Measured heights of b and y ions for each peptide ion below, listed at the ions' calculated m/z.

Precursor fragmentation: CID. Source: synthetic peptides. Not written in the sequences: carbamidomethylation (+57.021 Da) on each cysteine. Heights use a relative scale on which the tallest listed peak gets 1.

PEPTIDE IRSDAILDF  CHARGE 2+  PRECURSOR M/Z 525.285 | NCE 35
> 166.086[0.28] (y1)
> 270.192[0.02] (b2)
> 272.148[0.01] (b5^2)
> 281.113[0.66] (y2)
> 328.690[0.01] (b6^2)
> 357.224[0.01] (b3)
> 385.232[0.07] (b7^2)
> 394.197[0.31] (y3)
> 442.745[0.75] (b8^2)
> 468.743[0.02] (y8^2)
> 472.251[0.09] (b4)
> 507.281[0.26] (y4)
> 543.289[0.07] (b5)
> 578.318[0.01] (y5)
> 656.373[0.55] (b6)
> 693.345[0.01] (y6)
> 769.457[1.00] (b7)
> 780.377[0.02] (y7)
> 884.484[0.69] (b8)
> 936.479[0.01] (y8)

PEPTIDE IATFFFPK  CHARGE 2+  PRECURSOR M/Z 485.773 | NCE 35
> 147.113[0.01] (y1)
> 185.128[0.23] (b2)
> 244.166[0.10] (y2)
> 286.176[0.07] (b3)
> 343.189[0.01] (y5^2)
> 391.234[0.12] (y3)
> 393.713[0.13] (y6^2)
> 429.231[0.02] (y7^2)
> 433.245[0.03] (b4)
> 538.302[0.14] (y4)
> 580.313[0.06] (b5)
> 685.371[0.17] (y5)
> 727.381[0.09] (b6)
> 786.419[1.00] (y6)
> 824.434[0.01] (b7)
> 857.456[0.12] (y7)

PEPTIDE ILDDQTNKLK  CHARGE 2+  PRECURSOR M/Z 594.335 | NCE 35
> 227.175[0.21] (b2)
> 260.197[0.08] (y2)
> 302.195[0.01] (y5^2)
> 342.202[0.10] (b3)
> 366.224[0.03] (y6^2)
> 388.292[0.03] (y3)
> 423.738[0.29] (y7^2)
> 457.229[0.17] (b4)
> 464.740[0.01] (b8^2)
> 481.251[0.91] (y8^2)
> 502.335[0.10] (y4)
> 521.282[0.02] (b9^2)
> 537.793[0.97] (y9^2)
> 585.288[0.60] (b5)
> 603.382[0.10] (y5)
> 686.336[0.02] (b6)
> 731.441[0.33] (y6)
> 800.378[0.03] (b7)
> 846.468[0.32] (y7)
> 928.473[0.12] (b8)
> 961.495[1.00] (y8)
> 1041.557[0.30] (b9)
> 1074.579[0.08] (y9)

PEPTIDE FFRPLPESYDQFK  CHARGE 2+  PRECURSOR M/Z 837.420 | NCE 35
> 294.181[0.09] (y2)
> 295.144[0.02] (b2)
> 422.240[0.15] (y3)
> 444.242[0.01] (b7^2)
> 451.245[0.26] (b3)
> 487.758[0.01] (b8^2)
> 507.232[0.01] (y8^2)
> 537.267[0.07] (y4)
> 548.298[0.01] (b4)
> 569.290[0.03] (b9^2)
> 612.301[0.01] (y10^2)
> 626.803[0.03] (b10^2)
> 661.382[0.40] (b5)
> 690.351[0.14] (y11^2)
> 690.833[0.14] (b11^2)
> 700.330[0.07] (y5)
> 758.435[0.02] (b6)
> 763.886[0.03] (y12^2)
> 764.367[0.17] (b12^2)
> 787.362[0.26] (y6)
> 887.477[0.38] (b7)
> 916.405[0.03] (y7)
> 974.509[0.10] (b8)
> 1013.457[0.29] (y8)
> 1126.542[0.01] (y9)
> 1137.573[0.18] (b9)
> 1223.594[0.57] (y10)
> 1252.600[1.00] (b10)
> 1379.695[0.03] (y11)
> 1380.658[0.48] (b11)
> 1526.764[0.01] (y12)
> 1527.727[0.30] (b12)

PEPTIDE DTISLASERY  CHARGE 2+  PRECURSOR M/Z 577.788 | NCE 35
> 182.081[0.15] (y1)
> 217.082[0.07] (b2)
> 313.151[0.02] (y5^2)
> 330.166[0.10] (b3)
> 338.182[0.12] (y2)
> 369.693[0.02] (y6^2)
> 413.209[0.01] (y7^2)
> 417.198[0.15] (b4)
> 467.225[0.27] (y3)
> 469.751[0.21] (y8^2)
> 487.251[0.89] (b9^2)
> 530.282[0.20] (b5)
> 554.257[0.79] (y4)
> 601.319[0.33] (b6)
> 625.294[1.00] (y5)
> 688.351[0.12] (b7)
> 738.378[0.24] (y6)
> 817.394[0.04] (b8)
> 825.410[0.56] (y7)
> 938.494[0.13] (y8)
> 973.495[0.61] (b9)
> 1039.542[0.01] (y9)

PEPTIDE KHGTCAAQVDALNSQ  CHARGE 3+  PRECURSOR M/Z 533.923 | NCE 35
> 162.095[0.01] (b3^2)
> 234.108[0.09] (y2)
> 266.161[0.01] (b2)
> 292.634[0.01] (b5^2)
> 323.183[0.01] (b3)
> 328.153[0.03] (b6^2)
> 348.151[0.03] (y3)
> 363.671[0.14] (b7^2)
> 424.230[0.01] (b4)
> 461.235[0.03] (y4)
> 477.235[0.45] (b9^2)
> 534.748[0.01] (b10^2)
> 570.267[0.19] (b11^2)
> 584.261[0.01] (b5)
> 626.809[0.31] (b12^2)
> 647.299[0.03] (y6)
> 655.298[0.02] (b6)
> 683.830[0.41] (b13^2)
> 726.335[0.07] (b7)
> 727.346[1.00] (b14^2)
> 736.333[0.03] (y14^2)
> 746.368[0.02] (y7)
> 854.394[0.02] (b8)
> 874.427[0.01] (y8)
> 945.464[0.01] (y9)
> 953.462[0.01] (b9)
> 1016.501[0.01] (y10)
> 1068.489[0.01] (b10)
> 1139.526[0.01] (b11)
> 1176.531[0.01] (y11)
> 1252.610[0.01] (b12)

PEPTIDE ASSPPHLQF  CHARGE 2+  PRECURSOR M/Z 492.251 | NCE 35
> 159.076[0.06] (b2)
> 166.086[0.19] (y1)
> 246.108[0.03] (b3)
> 289.140[0.01] (b6^2)
> 294.145[0.10] (y2)
> 343.161[0.01] (b4)
> 369.700[0.23] (y6^2)
> 407.229[0.04] (y3)
> 409.711[0.16] (b8^2)
> 413.216[1.00] (y7^2)
> 440.214[0.01] (b5)
> 456.732[0.07] (y8^2)
> 544.288[0.02] (y4)
> 577.273[0.02] (b6)
> 641.341[0.08] (y5)
> 690.357[0.02] (b7)
> 738.393[0.46] (y6)
> 818.416[0.21] (b8)
> 825.425[0.35] (y7)
> 912.457[0.01] (y8)

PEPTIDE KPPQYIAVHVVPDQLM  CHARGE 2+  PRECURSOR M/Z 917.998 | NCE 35
> 263.142[0.01] (y2)
> 323.208[0.01] (b3)
> 391.201[0.03] (y3)
> 449.263[0.01] (b8^2)
> 451.266[0.01] (b4)
> 506.228[0.01] (y4)
> 517.793[0.03] (b9^2)
> 519.276[0.01] (y9^2)
> 554.795[0.01] (y10^2)
> 567.327[0.03] (b10^2)
> 603.281[0.46] (y5)
> 611.337[0.01] (y11^2)
> 614.330[0.02] (b5)
> 616.861[0.04] (b11^2)
> 665.388[0.01] (b12^2)
> 702.349[0.17] (y6)
> 722.901[0.08] (b13^2)
> 727.414[0.04] (b6)
> 786.930[0.17] (b14^2)
> 798.451[0.04] (b7)
> 801.417[0.01] (y7)
> 805.424[0.02] (y14^2)
> 843.472[0.40] (b15^2)
> 853.950[0.18] (y15^2)
> 897.519[0.13] (b8)
> 938.476[0.10] (y8)
> 1034.578[0.06] (b9)
> 1037.545[0.03] (y9)
> 1108.582[0.03] (y10)
> 1133.647[0.25] (b10)
> 1221.666[0.01] (y11)
> 1232.715[1.00] (b11)
> 1329.768[0.01] (b12)
> 1384.729[0.02] (y12)
> 1444.795[0.05] (b13)
> 1512.788[0.01] (y13)
> 1572.853[0.01] (b14)
> 1609.841[0.04] (y14)
> 1706.893[0.01] (y15)

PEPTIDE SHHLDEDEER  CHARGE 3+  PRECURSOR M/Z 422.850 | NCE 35
> 175.119[0.25] (y1)
> 217.106[0.06] (y3^2)
> 225.098[0.09] (b2)
> 238.124[0.04] (b4^2)
> 274.619[0.13] (y4^2)
> 295.638[1.00] (b5^2)
> 304.162[0.45] (y2)
> 339.140[0.08] (y5^2)
> 360.159[0.42] (b6^2)
> 362.157[0.37] (b3)
> 433.204[0.37] (y3)
> 453.196[0.09] (y7^2)
> 475.241[0.18] (b4)
> 482.194[0.38] (b8^2)
> 521.725[0.24] (y8^2)
> 546.715[0.21] (b9^2)
> 548.231[0.78] (y4)
> 590.255[0.32] (y9^2)
> 590.268[0.32] (b5)
> 677.274[0.40] (y5)
> 719.311[0.07] (b6)
> 792.301[0.13] (y6)
> 834.338[0.04] (b7)
> 905.385[0.02] (y7)
> 963.380[0.01] (b8)

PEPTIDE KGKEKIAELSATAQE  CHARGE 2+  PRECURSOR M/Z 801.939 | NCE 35
> 276.119[0.07] (y2)
> 314.219[0.04] (b3)
> 347.156[0.03] (y3)
> 378.242[0.01] (b7^2)
> 443.261[0.03] (b4)
> 448.204[0.05] (y4)
> 499.306[0.02] (b9^2)
> 519.241[0.04] (y5)
> 542.822[0.02] (b10^2)
> 571.356[0.11] (b5)
> 578.340[0.07] (b11^2)
> 580.812[0.01] (y11^2)
> 606.273[0.09] (y6)
> 628.864[0.19] (b12^2)
> 645.333[0.03] (y12^2)
> 664.383[0.41] (b13^2)
> 684.440[0.18] (b6)
> 709.380[0.06] (y13^2)
> 719.357[0.39] (y7)
> 728.412[1.00] (b14^2)
> 737.891[0.41] (y14^2)
> 755.477[0.18] (b7)
> 848.400[0.05] (y8)
> 884.520[0.24] (b8)
> 919.437[0.07] (y9)
> 997.604[0.38] (b9)
> 1032.521[0.08] (y10)
> 1084.636[0.16] (b10)
> 1155.673[0.22] (b11)
> 1160.616[0.06] (y11)
> 1256.721[0.19] (b12)
> 1289.658[0.04] (y12)
> 1327.758[0.29] (b13)
> 1417.753[0.01] (y13)
> 1455.817[0.01] (b14)
> 1474.775[0.03] (y14)

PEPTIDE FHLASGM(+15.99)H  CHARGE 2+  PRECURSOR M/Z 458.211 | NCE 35
> 156.077[0.06] (y1)
> 224.086[0.01] (y4^2)
> 235.132[0.01] (b4^2)
> 285.135[0.90] (b2)
> 303.112[0.01] (y2)
> 307.158[0.01] (b6^2)
> 316.147[0.01] (y6^2)
> 360.134[0.04] (y3)
> 384.677[0.29] (y7^2)
> 398.219[0.39] (b3)
> 447.166[0.12] (y4)
> 469.256[0.04] (b4)
> 518.203[0.42] (y5)
> 556.288[0.03] (b5)
> 613.309[0.04] (b6)
> 631.287[1.00] (y6)
> 760.345[0.11] (b7)
> 768.346[0.01] (y7)